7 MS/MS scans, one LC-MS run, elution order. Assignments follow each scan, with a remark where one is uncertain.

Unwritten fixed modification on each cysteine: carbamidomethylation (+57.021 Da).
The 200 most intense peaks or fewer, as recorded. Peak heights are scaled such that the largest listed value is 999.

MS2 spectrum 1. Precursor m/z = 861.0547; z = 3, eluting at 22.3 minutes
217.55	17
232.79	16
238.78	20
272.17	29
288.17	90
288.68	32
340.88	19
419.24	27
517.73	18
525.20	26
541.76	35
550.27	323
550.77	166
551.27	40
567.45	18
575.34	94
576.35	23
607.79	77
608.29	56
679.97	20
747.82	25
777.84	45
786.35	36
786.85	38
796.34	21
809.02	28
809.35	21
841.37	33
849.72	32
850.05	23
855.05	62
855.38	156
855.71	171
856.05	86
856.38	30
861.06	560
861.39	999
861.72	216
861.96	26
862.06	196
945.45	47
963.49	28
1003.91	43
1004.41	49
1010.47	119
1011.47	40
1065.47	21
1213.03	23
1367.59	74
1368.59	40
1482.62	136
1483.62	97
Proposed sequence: STNNPQRPDQNDDHGSQDFRPR
Estimated confidence: tentative
Neutral mass: 2580.142 Da
Explained peaks: 272.17 y_2 | 575.34 y_4 | 288.17 y_4++ | 550.27 y_9++ | 607.79 y_10++ | 786.35 y_13++ | 1010.47 b_9 | 1367.59 b_12 | 1482.62 b_13 | 1003.91 b_18++ | 945.45 y_8-NH3 | 541.76 y_9-NH3++ | 777.84 y_13-NH3++ | 855.05 precursor-H2O+++ | 855.38 precursor-NH3+++ | 861.06 precursor+++ | 288.68 y_4++ 13C | 550.77 y_9++ 13C | 551.27 y_9++ 13C2 | 576.35 y_4 13C | 608.29 y_10++ 13C | 786.85 y_13++ 13C | 855.71 precursor-NH3+++ 13C | 856.05 precursor-NH3+++ 13C2 | 856.38 precursor-NH3+++ 13C3 | 861.39 precursor+++ 13C | 861.72 precursor+++ 13C2 | 862.06 precursor+++ 13C3 | 1004.41 b_18++ 13C | 1011.47 b_9 13C | 1368.59 b_12 13C | 1483.62 b_13 13C

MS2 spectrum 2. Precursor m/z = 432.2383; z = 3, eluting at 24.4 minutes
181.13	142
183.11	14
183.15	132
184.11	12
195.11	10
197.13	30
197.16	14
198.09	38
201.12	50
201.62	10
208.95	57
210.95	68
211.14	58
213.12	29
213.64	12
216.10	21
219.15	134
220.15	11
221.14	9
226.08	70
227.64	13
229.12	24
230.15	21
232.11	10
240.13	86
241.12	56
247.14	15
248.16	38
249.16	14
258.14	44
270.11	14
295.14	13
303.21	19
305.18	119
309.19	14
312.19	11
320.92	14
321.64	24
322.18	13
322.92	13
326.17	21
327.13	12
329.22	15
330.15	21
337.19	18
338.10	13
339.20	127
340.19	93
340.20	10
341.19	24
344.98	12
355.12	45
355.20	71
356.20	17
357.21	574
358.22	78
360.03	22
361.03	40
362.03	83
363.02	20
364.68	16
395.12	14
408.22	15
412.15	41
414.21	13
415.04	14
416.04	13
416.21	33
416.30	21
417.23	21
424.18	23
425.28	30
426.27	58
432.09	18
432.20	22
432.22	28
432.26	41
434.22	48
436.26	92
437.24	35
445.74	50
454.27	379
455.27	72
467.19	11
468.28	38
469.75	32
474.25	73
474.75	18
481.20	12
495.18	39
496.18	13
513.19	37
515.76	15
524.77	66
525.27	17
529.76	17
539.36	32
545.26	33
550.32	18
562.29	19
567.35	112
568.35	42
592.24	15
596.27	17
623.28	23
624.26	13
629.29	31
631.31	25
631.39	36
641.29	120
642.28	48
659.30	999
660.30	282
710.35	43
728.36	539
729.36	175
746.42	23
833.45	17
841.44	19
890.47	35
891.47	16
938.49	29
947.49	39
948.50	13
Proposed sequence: KEVPLPS(-h2o)QEGTK
Estimated confidence: good
Modified residues: dehydration on S7
Monoisotopic mass: 1293.6929 Da
Matched intensity: 50%
Neutral mass: 1293.693 Da
Order not fixed by the main ion series: K1-E2, T11-K12
Explained peaks: 248.16 y_2 | 305.18 y_3 | 434.22 y_4 | 562.29 y_5 | 631.31 y_6 | 728.36 y_7 | 364.68 y_7++ | 841.44 y_8 | 938.49 y_9 | 469.75 y_9++ | 258.14 b_2 | 357.21 b_3 | 454.27 b_4 | 227.64 b_4++ | 567.35 b_5 | 416.21 y_4-H2O | 545.26 y_5-NH3 | 710.35 y_7-H2O | 240.13 b_2-H2O | 241.12 b_2-NH3 | 339.20 b_3-H2O | 340.19 b_3-NH3 | 436.26 b_4-H2O | 437.24 b_4-NH3 | 550.32 b_5-NH3 | 515.76 b_10-NH3++ | 230.15 a_2 | 329.22 a_3 | 426.27 a_4 | 539.36 a_5 | 183.15 int(PL-CO) | 197.13 int(VP) | 198.09 int(S(-h2o)Q) | 201.12 int(EV-CO) | 211.14 int(PL) | 229.12 int(EV) | 295.14 int(PS(-h2o)Q) | 326.17 int(EVP) | 327.13 int(S(-h2o)QE) | 408.22 int(LPS(-h2o)Q) | 424.18 int(PS(-h2o)QE) | 481.20 int(PS(-h2o)QEG) | 340.20 b_3-H2O 13C | 341.19 b_3-NH3 13C | 358.22 b_3 13C | 455.27 b_4 13C | 568.35 b_5 13C | 729.36 y_7 13C

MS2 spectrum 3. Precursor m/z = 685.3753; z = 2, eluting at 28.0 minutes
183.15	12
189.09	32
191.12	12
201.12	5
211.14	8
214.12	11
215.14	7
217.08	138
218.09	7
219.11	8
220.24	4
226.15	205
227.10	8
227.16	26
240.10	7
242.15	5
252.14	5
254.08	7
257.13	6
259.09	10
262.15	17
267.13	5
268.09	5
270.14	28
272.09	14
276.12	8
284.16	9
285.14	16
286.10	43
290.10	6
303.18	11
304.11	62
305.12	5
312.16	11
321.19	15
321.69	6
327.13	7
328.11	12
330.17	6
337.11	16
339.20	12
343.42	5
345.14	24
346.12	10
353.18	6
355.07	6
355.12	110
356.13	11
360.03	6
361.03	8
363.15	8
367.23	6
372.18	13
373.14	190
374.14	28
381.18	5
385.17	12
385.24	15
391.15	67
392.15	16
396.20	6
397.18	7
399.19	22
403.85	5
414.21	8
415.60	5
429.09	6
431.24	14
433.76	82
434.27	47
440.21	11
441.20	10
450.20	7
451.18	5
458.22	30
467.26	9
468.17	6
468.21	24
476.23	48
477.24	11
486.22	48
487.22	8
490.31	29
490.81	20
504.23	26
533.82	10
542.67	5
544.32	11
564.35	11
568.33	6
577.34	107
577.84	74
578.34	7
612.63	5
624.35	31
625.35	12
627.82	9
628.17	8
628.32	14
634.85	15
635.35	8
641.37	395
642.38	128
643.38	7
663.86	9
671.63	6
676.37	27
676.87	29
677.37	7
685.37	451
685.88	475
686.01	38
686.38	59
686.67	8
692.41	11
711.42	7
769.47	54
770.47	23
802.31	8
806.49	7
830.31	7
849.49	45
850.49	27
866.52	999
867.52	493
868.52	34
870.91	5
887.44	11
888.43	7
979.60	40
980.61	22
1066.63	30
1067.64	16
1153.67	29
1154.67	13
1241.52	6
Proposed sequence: TDSSLPKPIQQR
Estimated confidence: firm
Modified residues: none
Monoisotopic mass: 1368.7361 Da
Matched intensity: 87%
Neutral mass: 1368.736 Da
Order not fixed by the main ion series: Q11-R12
Explained peaks: 303.18 y_2 | 431.24 y_3 | 544.32 y_4 | 641.37 y_5 | 769.47 y_6 | 385.24 y_6++ | 866.52 y_7 | 433.76 y_7++ | 979.60 y_8 | 490.31 y_8++ | 1066.63 y_9 | 533.82 y_9++ | 1153.67 y_10 | 577.34 y_10++ | 634.85 y_11++ | 217.08 b_2 | 304.11 b_3 | 391.15 b_4 | 504.23 b_5 | 414.21 y_3-NH3 | 624.35 y_5-NH3 | 849.49 y_7-NH3 | 568.33 y_10-H2O++ | 286.10 b_3-H2O | 373.14 b_4-H2O | 486.22 b_5-H2O | 189.09 a_2 | 276.12 a_3 | 363.15 a_4 | 476.23 a_5 | 676.37 precursor-H2O++ | 676.87 precursor-NH3++ | 685.37 precursor++ | 183.15 int(LP-CO) | 201.12 int(SL) | 211.14 int(LP) | 226.15 int(PK) | 242.15 int(IQ) | 257.13 int(QQ) | 272.09 int(DSS-H2O) | 290.10 int(DSS) | 339.20 int(PIQ) | 467.26 int(PIQQ) | 564.35 int(PKPIQ) | 692.41 int(PKPIQQ) | 218.09 b_2 13C | 227.16 int(PK) 13C | 305.12 b_3 13C | 374.14 b_4-H2O 13C | 392.15 b_4 13C | 434.27 y_7++ 13C | 477.24 a_5 13C | 487.22 b_5-H2O 13C | 490.81 y_8++ 13C | 577.84 y_10++ 13C | 578.34 y_10++ 13C2 | 625.35 y_5-NH3 13C | 635.35 y_11++ 13C | 642.38 y_5 13C | 643.38 y_5 13C2 | 677.37 precursor-NH3++ 13C | 685.88 precursor++ 13C | 686.38 precursor++ 13C2 | 770.47 y_6 13C | 850.49 y_7-NH3 13C | 867.52 y_7 13C | 868.52 y_7 13C2 | 980.61 y_8 13C | 1067.64 y_9 13C | 1154.67 y_10 13C

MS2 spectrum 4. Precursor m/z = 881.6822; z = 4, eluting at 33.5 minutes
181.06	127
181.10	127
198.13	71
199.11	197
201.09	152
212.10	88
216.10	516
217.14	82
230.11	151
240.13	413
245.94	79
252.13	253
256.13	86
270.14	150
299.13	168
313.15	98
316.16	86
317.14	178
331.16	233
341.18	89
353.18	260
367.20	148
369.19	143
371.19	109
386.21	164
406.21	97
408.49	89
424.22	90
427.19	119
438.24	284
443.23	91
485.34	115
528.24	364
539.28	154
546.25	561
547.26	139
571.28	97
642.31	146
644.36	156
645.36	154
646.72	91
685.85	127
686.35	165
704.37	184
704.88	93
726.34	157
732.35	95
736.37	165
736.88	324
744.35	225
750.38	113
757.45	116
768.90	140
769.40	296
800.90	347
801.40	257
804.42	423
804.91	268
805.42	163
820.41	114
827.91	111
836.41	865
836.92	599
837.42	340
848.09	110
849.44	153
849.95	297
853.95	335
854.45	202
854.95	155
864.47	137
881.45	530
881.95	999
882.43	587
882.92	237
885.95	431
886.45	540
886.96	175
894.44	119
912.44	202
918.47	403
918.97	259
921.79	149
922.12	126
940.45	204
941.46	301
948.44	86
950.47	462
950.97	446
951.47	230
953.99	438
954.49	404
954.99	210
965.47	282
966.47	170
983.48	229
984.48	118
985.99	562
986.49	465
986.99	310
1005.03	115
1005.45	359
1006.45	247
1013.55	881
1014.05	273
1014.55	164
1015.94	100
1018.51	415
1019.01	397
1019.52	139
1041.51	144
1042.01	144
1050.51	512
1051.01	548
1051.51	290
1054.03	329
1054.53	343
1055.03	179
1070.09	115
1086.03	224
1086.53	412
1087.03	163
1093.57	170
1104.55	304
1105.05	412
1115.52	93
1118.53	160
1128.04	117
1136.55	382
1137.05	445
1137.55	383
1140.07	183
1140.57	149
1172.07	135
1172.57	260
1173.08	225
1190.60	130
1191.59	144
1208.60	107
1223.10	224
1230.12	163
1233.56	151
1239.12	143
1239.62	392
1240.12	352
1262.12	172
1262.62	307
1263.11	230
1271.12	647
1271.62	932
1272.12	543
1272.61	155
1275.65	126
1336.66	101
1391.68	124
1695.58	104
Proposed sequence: SQTQTPTPAAPTATAEAEVAETGRPASAVM(ox)QAPNR
Estimated confidence: firm
Modified residues: oxidation on M30
Monoisotopic mass: 3522.7009 Da
Matched intensity: 72%
Neutral mass: 3522.700 Da
Order not fixed by the main ion series: S1-Q2, Q4-T5, P6-T7, P8-A9, P11-T12, G23-V29, M30-A32, P33-R35
Explained peaks: 386.21 y_3 | 732.35 y_6 | 685.85 y_13++ | 736.37 y_14++ | 800.90 y_15++ | 836.41 y_16++ | 885.95 y_17++ | 950.47 y_18++ | 985.99 y_19++ | 1050.51 y_20++ | 1086.03 y_21++ | 1136.55 y_22++ | 1172.07 y_23++ | 1271.12 y_25++ | 827.91 y_33++++ | 216.10 b_2 | 317.14 b_3 | 546.25 b_5 | 744.35 b_7 | 912.44 b_9 | 983.48 b_10 | 369.19 y_3-NH3 | 1093.57 y_11-CH4SO | 704.37 y_14-CH4SO++ | 768.90 y_15-CH4SO++ | 804.42 y_16-CH4SO++ | 853.95 y_17-CH4SO++ | 918.47 y_18-CH4SO++ | 941.46 y_18-H2O++ | 953.99 y_19-CH4SO++ | 1018.51 y_20-CH4SO++ | 1041.51 y_20-H2O++ | 1054.03 y_21-CH4SO++ | 1104.55 y_22-CH4SO++ | 1128.04 y_22-NH3++ | 1140.07 y_23-CH4SO++ | 1239.12 y_25-CH4SO++ | 1262.12 y_25-H2O++ | 1262.62 y_25-NH3++ | 299.13 b_3-H2O | 427.19 b_4-H2O | 528.24 b_5-H2O | 726.34 b_7-H2O | 894.44 b_9-H2O | 965.47 b_10-H2O | 181.10 int(TP-H2O) | 199.11 int(TP) | 201.09 int(AE) | 212.10 int(PN) | 230.11 int(QT) | 240.13 int(PAA) | 252.13 int(TPA-H2O) | 256.13 int(PAS) | 270.14 int(TPA) | 313.15 int(TQT-H2O) | 331.16 int(TQT) | 341.18 int(TPAA) | 367.20 int(PTPA) | 371.19 int(PTAT) | 438.24 int(PTPAA) | 547.26 b_5 13C | 686.35 y_13++ 13C | 801.40 y_15++ 13C | 804.91 y_16-CH4SO++ 13C | 805.42 y_16-CH4SO++ 13C2 | 836.92 y_16++ 13C | 837.42 y_16++ 13C2 | 854.45 y_17-CH4SO++ 13C | 854.95 y_17-CH4SO++ 13C2 | 886.45 y_17++ 13C | 886.96 y_17++ 13C2 | 918.97 y_18-CH4SO++ 13C | 950.97 y_18++ 13C | 951.47 y_18++ 13C2 | 954.49 y_19-CH4SO++ 13C | 954.99 y_19-CH4SO++ 13C2 | 966.47 b_10-H2O 13C | 984.48 b_10 13C | 986.49 y_19++ 13C | 986.99 y_19++ 13C2 | 1019.01 y_20-CH4SO++ 13C | 1019.52 y_20-CH4SO++ 13C2 | 1042.01 y_20-H2O++ 13C | 1051.01 y_20++ 13C | 1051.51 y_20++ 13C2 | 1054.53 y_21-CH4SO++ 13C | 1055.03 y_21-CH4SO++ 13C2 | 1086.53 y_21++ 13C | 1087.03 y_21++ 13C2 | 1105.05 y_22-CH4SO++ 13C | 1137.05 y_22++ 13C | 1137.55 y_22++ 13C2 | 1140.57 y_23-CH4SO++ 13C | 1172.57 y_23++ 13C | 1173.08 y_23++ 13C2 | 1239.62 y_25-CH4SO++ 13C | 1240.12 y_25-CH4SO++ 13C2 | 1263.11 y_25-NH3++ 13C | 1271.62 y_25++ 13C | 1272.12 y_25++ 13C2

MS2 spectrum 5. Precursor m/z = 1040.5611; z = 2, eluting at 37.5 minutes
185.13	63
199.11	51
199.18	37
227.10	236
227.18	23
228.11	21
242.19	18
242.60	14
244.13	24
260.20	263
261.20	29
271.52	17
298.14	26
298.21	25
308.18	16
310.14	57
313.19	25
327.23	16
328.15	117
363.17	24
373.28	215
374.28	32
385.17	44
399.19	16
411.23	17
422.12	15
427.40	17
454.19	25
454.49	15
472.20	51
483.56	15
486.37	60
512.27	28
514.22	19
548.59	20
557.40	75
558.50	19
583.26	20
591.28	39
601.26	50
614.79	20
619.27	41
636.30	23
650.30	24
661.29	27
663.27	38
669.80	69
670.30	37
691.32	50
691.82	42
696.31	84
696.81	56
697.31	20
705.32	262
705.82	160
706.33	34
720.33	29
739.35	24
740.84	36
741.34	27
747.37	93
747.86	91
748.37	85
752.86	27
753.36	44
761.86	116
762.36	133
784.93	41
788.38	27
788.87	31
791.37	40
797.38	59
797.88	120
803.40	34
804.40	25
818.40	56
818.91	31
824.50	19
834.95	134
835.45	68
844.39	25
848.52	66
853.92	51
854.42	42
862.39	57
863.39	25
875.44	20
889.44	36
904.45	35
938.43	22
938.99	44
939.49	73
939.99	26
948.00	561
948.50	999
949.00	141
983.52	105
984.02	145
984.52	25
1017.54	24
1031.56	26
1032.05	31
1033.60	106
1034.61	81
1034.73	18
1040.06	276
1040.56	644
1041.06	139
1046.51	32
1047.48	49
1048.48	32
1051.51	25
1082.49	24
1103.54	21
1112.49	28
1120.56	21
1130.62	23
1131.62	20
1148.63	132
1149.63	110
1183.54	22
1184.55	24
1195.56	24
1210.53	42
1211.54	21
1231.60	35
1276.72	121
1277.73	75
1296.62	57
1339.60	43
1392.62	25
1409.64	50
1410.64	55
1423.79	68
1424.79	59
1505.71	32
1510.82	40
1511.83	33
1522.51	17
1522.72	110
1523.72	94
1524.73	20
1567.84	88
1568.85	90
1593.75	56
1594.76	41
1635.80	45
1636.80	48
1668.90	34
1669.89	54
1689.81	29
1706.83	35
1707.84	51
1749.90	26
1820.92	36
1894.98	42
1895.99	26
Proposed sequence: IAPETGSFKDGQYQAIILK with an M+1 precursor
Estimated confidence: firm
Modified residues: none
Monoisotopic mass: 2078.1048 Da
Matched intensity: 72%
Neutral mass: 2079.108 Da (M+1 peak)
Order not fixed by the main ion series: P3-E4, Y13-Q14, L18-K19
Explained peaks: 260.20 y_2 | 373.28 y_3 | 486.37 y_4 | 557.40 y_5 | 848.52 y_7 | 1033.60 y_9 | 1148.63 y_10 | 1276.72 y_11 | 1423.79 y_12 | 1510.82 y_13 | 1567.84 y_14 | 1668.90 y_15 | 834.95 y_15++ | 1894.98 y_17 | 948.00 y_17++ | 983.52 y_18++ | 185.13 b_2 | 411.23 b_4 | 512.27 b_5 | 803.40 b_8 | 1046.51 b_10 | 1103.54 b_11 | 1231.60 b_12 | 1522.72 b_14 | 761.86 b_14++ | 1593.75 b_15 | 797.38 b_15++ | 1706.83 b_16 | 853.92 b_16++ | 242.19 y_2-H2O | 1130.62 y_10-H2O | 938.99 y_17-H2O++ | 939.49 y_17-NH3++ | 752.86 b_14-H2O++ | 788.38 b_15-H2O++ | 788.87 b_15-NH3++ | 1689.81 b_16-NH3 | 1040.06 precursor++ | 199.11 int(PE-CO) | 199.18 int(II-CO) | 227.10 int(PE) | 227.18 int(II) | 244.13 int(KD) | 298.14 int(APE) | 298.21 int(AII) | 310.14 int(PET-H2O) | 313.19 int(QAI) | 328.15 int(PET) | 363.17 int(YQA) | 385.17 int(PETG) | 399.19 int(APET) | 472.20 int(PETGS) | 619.27 int(PETGSF) | 228.11 int(PE) 13C | 261.20 y_2 13C | 374.28 y_3 13C | 753.36 b_14-H2O++ 13C | 762.36 b_14++ 13C | 797.88 b_15++ 13C | 804.40 b_8 13C | 835.45 y_15++ 13C | 854.42 b_16++ 13C | 939.99 y_17-NH3++ 13C | 948.50 y_17++ 13C | 949.00 y_17++ 13C2 | 984.02 y_18++ 13C | 984.52 y_18++ 13C2 | 1034.61 y_9 13C | 1040.56 precursor++ 13C | 1041.06 precursor++ 13C2 | 1131.62 y_10-H2O 13C | 1149.63 y_10 13C | 1277.73 y_11 13C | 1424.79 y_12 13C | 1511.83 y_13 13C | 1523.72 b_14 13C | 1524.73 b_14 13C2 | 1568.85 y_14 13C | 1594.76 b_15 13C | 1669.89 y_15 13C | 1707.84 b_16 13C | 1895.99 y_17 13C

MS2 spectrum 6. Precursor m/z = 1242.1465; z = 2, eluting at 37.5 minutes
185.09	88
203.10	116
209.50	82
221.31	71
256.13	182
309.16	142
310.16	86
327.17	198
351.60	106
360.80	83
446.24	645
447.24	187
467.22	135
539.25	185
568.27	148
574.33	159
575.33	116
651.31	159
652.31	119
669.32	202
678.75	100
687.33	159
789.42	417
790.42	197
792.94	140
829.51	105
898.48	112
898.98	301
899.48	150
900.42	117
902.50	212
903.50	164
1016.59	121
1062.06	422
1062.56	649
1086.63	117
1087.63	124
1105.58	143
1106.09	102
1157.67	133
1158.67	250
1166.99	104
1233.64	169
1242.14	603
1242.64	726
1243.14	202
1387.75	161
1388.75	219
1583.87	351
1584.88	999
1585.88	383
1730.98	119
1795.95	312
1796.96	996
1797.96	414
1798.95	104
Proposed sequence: TTASPAGTPDPVTEAALLSQKPSSR with an M+1 precursor
Estimated confidence: good
Modified residues: none
Monoisotopic mass: 2481.2711 Da
Matched intensity: 64%
Neutral mass: 2482.278 Da (M+1 peak)
Order not fixed by the main ion series: A3-T8, P9-D10, P11-V12, T13-E14, A16-L17, S19-Q20, P22-R25
Explained peaks: 446.24 y_4 | 574.33 y_5 | 789.42 y_7 | 902.50 y_8 | 1086.63 y_10 | 1157.67 y_11 | 1387.75 y_13 | 1583.87 y_15 | 1795.95 y_17 | 898.48 y_17++ | 203.10 b_2 | 687.33 b_8 | 185.09 b_2-H2O | 256.13 b_3-H2O | 568.27 b_7-H2O | 669.32 b_8-H2O | 327.17 int(ASPA) | 539.25 int(PAGTPD) | 447.24 y_4 13C | 575.33 y_5 13C | 790.42 y_7 13C | 898.98 y_17++ 13C | 899.48 y_17++ 13C2 | 903.50 y_8 13C | 1087.63 y_10 13C | 1158.67 y_11 13C | 1388.75 y_13 13C | 1584.88 y_15 13C | 1585.88 y_15 13C2 | 1796.96 y_17 13C | 1797.96 y_17 13C2 | 1798.95 y_17 13C3

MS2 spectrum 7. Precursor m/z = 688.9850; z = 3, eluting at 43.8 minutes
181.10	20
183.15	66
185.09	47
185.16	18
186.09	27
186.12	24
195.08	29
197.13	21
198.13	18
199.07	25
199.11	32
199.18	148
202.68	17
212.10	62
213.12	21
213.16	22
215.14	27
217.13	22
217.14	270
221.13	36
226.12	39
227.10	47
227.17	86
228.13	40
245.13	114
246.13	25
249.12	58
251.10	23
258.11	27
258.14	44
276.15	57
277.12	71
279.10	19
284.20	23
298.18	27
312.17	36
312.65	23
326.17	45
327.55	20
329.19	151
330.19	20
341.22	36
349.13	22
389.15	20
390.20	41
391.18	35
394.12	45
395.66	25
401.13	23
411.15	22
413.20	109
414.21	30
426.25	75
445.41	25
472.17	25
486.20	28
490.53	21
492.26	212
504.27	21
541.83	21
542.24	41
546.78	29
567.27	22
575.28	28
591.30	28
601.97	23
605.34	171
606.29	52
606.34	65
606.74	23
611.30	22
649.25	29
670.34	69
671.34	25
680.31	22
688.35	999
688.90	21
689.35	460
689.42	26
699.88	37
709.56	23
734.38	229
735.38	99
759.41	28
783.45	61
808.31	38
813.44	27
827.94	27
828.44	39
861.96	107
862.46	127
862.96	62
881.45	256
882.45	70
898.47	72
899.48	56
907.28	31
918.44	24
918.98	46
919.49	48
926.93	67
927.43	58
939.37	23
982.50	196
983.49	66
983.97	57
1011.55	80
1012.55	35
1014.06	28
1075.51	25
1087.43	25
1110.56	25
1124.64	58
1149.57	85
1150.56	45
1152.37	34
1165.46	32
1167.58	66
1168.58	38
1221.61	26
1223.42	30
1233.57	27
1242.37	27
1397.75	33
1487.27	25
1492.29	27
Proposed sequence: MLYDDSTAGQTFELYGPR with an M+1 precursor
Estimated confidence: firm
Modified residues: none
Monoisotopic mass: 2062.9306 Da
Matched intensity: 30%
Neutral mass: 2063.933 Da (M+1 peak)
Order not fixed by the main ion series: M1-L2, Y3-A8, G16-R18
Explained peaks: 329.19 y_3 | 492.26 y_4 | 605.34 y_5 | 734.38 y_6 | 881.45 y_7 | 982.50 y_8 | 1110.56 y_9 | 1167.58 y_10 | 245.13 b_2 | 312.17 y_3-NH3 | 546.78 y_9-H2O++ | 1149.57 y_10-H2O | 611.30 y_11-NH3++ | 808.31 b_7-H2O | 217.14 a_2 | 390.20 int(FEL) | 394.12 int(YDD) | 606.34 y_5 13C | 735.38 y_6 13C | 882.45 y_7 13C | 983.49 y_8 13C | 1168.58 y_10 13C

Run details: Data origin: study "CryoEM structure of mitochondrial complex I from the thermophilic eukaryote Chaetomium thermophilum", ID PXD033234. The sample comes from Thermochaetoides thermophila. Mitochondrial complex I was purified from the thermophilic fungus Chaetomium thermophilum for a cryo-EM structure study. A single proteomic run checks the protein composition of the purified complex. Experimental condition: material: purified mitochondrial complex I. The digestion used trypsin. Instrument: Orbitrap Fusion Lumos; fragmentation: HCD.